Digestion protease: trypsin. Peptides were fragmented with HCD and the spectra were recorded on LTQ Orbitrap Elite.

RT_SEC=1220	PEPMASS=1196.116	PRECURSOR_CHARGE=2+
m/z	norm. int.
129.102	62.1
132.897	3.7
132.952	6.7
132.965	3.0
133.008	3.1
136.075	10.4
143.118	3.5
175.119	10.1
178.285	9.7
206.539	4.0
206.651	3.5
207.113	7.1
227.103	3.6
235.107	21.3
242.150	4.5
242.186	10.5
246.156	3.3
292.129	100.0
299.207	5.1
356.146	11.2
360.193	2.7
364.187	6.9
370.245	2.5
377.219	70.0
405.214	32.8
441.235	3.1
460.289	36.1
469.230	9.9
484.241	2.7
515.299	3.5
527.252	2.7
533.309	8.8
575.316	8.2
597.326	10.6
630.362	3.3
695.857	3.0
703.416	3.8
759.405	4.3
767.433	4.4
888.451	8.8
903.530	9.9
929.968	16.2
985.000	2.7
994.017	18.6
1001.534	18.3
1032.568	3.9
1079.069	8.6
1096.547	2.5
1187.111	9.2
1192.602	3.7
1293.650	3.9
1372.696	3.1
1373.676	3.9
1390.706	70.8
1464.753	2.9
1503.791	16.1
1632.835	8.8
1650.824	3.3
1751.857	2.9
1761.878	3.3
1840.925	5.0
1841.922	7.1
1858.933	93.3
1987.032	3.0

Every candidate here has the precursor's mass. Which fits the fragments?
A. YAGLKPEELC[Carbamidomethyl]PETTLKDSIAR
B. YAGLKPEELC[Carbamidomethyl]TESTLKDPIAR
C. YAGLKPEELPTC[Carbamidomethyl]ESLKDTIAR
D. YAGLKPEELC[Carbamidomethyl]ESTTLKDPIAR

C, which is YAGLKPEELPTC[Carbamidomethyl]ESLKDTIAR. Matched ions (b and y): 21 for A, 20 for B, 27 for C and 20 for D.

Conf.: high
Fragment matches: immonium Y at 136.08; y1 at 175.12; a2 at 207.11; PE internal at 227.10; b2 at 235.11; AGL internal at 242.15; LK internal at 242.19; y2 at 246.16; b3 at 292.13; GLK internal at 299.21; PEE internal at 356.15; AGLK internal at 370.25; a4 at 377.22; b4 at 405.21; ELPT internal at 441.24; y4 at 460.29; PEEL internal at 469.23; KPEE internal at 484.24; b5-H2O at 515.30; b5 at 533.31; y5 at 575.32; b6 at 630.36; y12++ at 695.86; y6 at 703.42; b7 at 759.41; b8 at 888.45; y8 at 903.53; y16++ at 929.97; y17-H2O++ at 985.00; y17++ at 994.02; b9 at 1001.53; y9 at 1032.57; y19++ at 1079.07; precursor-H2O++ at 1187.11; y10 at 1192.60; y11 at 1293.65; y12-H2O at 1372.70; y12-NH3 at 1373.68; y12 at 1390.71; y13 at 1503.79; y14 at 1632.84; y15 at 1761.88; y16-H2O at 1840.93; y16-H2O M+1 at 1841.92; y16 at 1858.93; y17 at 1987.03